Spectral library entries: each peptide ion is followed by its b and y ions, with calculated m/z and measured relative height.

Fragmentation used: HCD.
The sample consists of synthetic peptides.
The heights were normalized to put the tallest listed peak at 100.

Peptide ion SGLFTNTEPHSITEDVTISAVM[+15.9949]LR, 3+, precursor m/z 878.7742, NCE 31
145.0608 13 b2
175.1190 63 y1
258.1448 82 b3
288.2030 9 y2
303.1756 14 y5(2+)
346.6916 3 y6(2+)
405.2133 7 b4
503.2917 1 y9(2+)
534.3068 27 y4
586.2725 2 b11(2+)
605.3439 19 y5
625.3265 1 y11(2+)
692.3760 100 y6
721.3515 3 b7
757.8597 1 b14(2+)
775.9084 4 y14(2+)
805.4600 33 y7
844.4378 1 y15(2+)
892.9642 12 y16(2+)
906.5077 59 y8
915.4312 9 b17(2+)
947.4469 1 b9
957.4855 1 y17(2+)
971.9733 1 b18(2+)
1065.0308 18 y19(2+)
1115.5547 22 y20(2+)
1120.6030 5 y10
1189.0889 6 y21(2+)
1230.6018 3 b23(2+)
1249.6456 1 y11
1284.6219 6 b12
1350.6934 8 y12
1550.8094 7 y14
1629.7391 1 b15
1687.8684 4 y15
1728.8075 2 b16
1784.9211 3 y16

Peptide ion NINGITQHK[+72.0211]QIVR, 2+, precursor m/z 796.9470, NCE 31
175.1190 45 y1
228.1343 57 b2
274.1874 19 y2
342.1772 11 b3
387.2714 14 y3
399.1987 48 b4
426.7561 5 y6(2+)
490.7854 1 y7(2+)
512.2827 10 b5
515.3300 30 y4
541.3093 17 y8(2+)
597.8513 8 y9(2+)
613.3304 4 b6
626.3621 23 y10(2+)
683.3835 37 y11(2+)
715.4461 33 y5
739.9255 11 y12(2+)
741.3890 2 b7
852.5050 47 y6
878.4479 4 b8
980.5636 26 y7
1078.5640 1 b9
1081.6113 100 y8
1194.6953 10 y9
1206.6226 3 b10
1251.7168 26 y10
1319.7067 1 b11
1365.7598 43 y11
1418.7750 7 b12

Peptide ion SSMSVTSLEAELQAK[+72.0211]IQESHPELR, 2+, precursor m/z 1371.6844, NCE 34
175.0713 6 b2
175.1190 22 y1
288.2030 43 y2
306.1118 8 b3
393.1439 16 b4
417.2456 5 y3
492.2122 5 b5
514.2984 100 y4
593.2599 5 b6
651.3573 25 y5
680.2920 4 b7
738.3893 44 y6
793.3760 3 b8
867.4319 26 y7
922.4186 4 b9
993.4557 3 b10
995.4905 50 y8
1108.5746 44 y9
1122.4983 6 b11
1308.6907 39 y10
1379.7278 49 y11
1507.7864 39 y12
1620.8704 30 y13
1749.9130 23 y14
1820.9501 27 y15
1949.9927 18 y16

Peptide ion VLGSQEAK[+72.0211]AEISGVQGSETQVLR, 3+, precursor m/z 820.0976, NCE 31
175.1190 69 y1
213.1598 31 b2
270.1812 2 b3
288.2030 17 y2
357.2133 8 b4
387.2714 8 y3
443.2375 14 b8(2+)
485.2718 2 b5
509.2698 7 y9(2+)
515.3300 7 y4
543.2773 1 b10(2+)
599.8193 11 b11(2+)
614.3144 5 b6
616.3777 7 y5
685.3515 10 b7
721.3803 12 b14(2+)
745.4203 24 y6
751.8941 4 y14(2+)
832.4523 16 y7
885.4677 30 b8
887.4707 1 y16(2+)
889.4738 100 y8
956.5048 30 b9
972.4814 4 b19(2+)
1017.5323 52 y9
1036.5107 4 b20(2+)
1085.5474 26 b10
1116.6007 2 y10
1123.5665 2 y21(2+)
1173.6222 8 y11
1198.6313 9 b11
1260.6543 12 y12
1285.6635 5 b12
1342.6849 3 b13
1373.7383 5 y13
1502.7809 5 y14
1943.9557 1 b19

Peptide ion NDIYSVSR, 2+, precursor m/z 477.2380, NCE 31
175.1190 17 y1
230.0771 59 b2
262.1510 8 y2
306.1610 1 y5(2+)
343.1612 23 b3
361.2194 7 y3
448.2514 40 y4
611.3148 100 y5
724.3988 34 y6
839.4258 7 y7

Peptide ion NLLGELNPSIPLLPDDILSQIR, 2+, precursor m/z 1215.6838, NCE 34
175.1190 8 y1
228.1343 16 b2
288.2030 2 y2
341.2183 14 b3
398.2398 5 b4
503.2936 5 y4
527.2824 12 b5
616.3777 3 y5
640.3665 5 b6
729.4617 18 y6
754.4094 4 b7
844.4887 18 y7
1056.5684 34 y9
1169.6525 7 y10
1282.7366 2 y11
1379.7893 100 y12
1492.8734 5 y13
1579.9054 5 y14
1676.9581 37 y15
1791.0011 7 y16
1904.0851 3 y17

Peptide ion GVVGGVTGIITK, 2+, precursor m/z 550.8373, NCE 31
147.1128 57 y1
157.0972 100 b2
248.1605 18 y2
256.1656 22 b3
313.1870 8 b4
361.2445 33 y3
370.2085 2 b5
423.2582 6 y9(2+)
472.7924 3 y10(2+)
522.3266 1 y11(2+)
531.3501 16 y5
632.3978 39 y6
731.4662 9 y7
740.4301 3 b9
788.4876 32 y8
845.5091 98 y9
944.5775 18 y10
954.5618 1 b11